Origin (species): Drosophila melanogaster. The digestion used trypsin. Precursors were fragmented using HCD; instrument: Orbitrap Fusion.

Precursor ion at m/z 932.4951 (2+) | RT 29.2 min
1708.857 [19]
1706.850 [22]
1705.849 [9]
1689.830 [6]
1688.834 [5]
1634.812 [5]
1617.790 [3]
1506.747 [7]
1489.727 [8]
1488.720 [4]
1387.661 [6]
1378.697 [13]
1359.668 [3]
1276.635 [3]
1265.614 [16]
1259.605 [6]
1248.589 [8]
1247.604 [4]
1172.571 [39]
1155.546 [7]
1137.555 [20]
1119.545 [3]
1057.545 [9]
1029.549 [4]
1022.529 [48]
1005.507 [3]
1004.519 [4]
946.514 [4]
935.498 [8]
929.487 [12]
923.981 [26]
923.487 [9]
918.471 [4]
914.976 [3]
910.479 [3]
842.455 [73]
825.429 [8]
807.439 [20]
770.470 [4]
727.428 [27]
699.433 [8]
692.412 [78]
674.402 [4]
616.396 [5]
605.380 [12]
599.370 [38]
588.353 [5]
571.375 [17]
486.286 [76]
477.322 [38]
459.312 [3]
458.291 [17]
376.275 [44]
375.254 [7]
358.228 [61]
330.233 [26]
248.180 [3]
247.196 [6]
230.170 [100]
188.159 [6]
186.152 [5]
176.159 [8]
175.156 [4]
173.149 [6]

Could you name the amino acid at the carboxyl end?
Residue: lysine (K).

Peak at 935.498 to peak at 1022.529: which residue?
Measured gap 87.031 versus residue mass 87.032: a match to serine (S).

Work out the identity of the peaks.
376.275 [y1 +K[+229.1629]]; 477.322 [y2 +T]; 605.380 [y3 +Q]; 692.412 [y4 +S]; 807.439 [y5 +D]; 935.498 [y6 +Q]; 1022.529 [y7 +S]; 1137.555 [y8 +D]; 1265.614 [y9 +Q]; 1378.697 [y10 +L]; 1506.747 [y11 +Q]; 358.228 [b1 +[+229.1629]-Q]; 486.286 [b2 +Q]; 599.370 [b3 +L]; 727.428 [b4 +Q]; 842.455 [b5 +D]; 929.487 [b6 +S]; 1057.545 [b7 +Q]; 1172.571 [b8 +D]; 1259.605 [b9 +S]; 1387.661 [b10 +Q]; 1488.720 [b11 +T]; 459.312 [y2-18]; 588.353 [y3-17]; 674.402 [y4-18]; 918.471 [y6-17]; 1004.519 [y7-18]; 1005.507 [y7-17]; 1119.545 [y8-18]; 1247.604 [y9-18]; 1248.589 [y9-17]; 1489.727 [y11-17]; 825.429 [b5-17]; 1155.546 [b8-17]; 330.233 [a1]; 458.291 [a2]; 571.375 [a3]; 699.433 [a4]; 1029.549 [a7]; 1359.668 [a10]; 923.487 [parent-18^2+]; 923.981 [parent-17^2+]; 230.170 [cleaved tag]

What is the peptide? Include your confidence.
[+229.1629]-QQLQDSQDSQTK[+229.1629] (very strong, 99%)

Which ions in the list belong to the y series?
y1, y2, y3, y4, y5, y6, y7, y8, y9, y10 and y11.

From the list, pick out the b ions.
b1, b2, b3, b4, b5, b6, b7, b8, b9, b10 and b11.

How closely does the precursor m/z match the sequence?
The m/z calculates to 932.4943, so the error is +0.9 ppm.

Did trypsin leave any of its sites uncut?
Count: 0.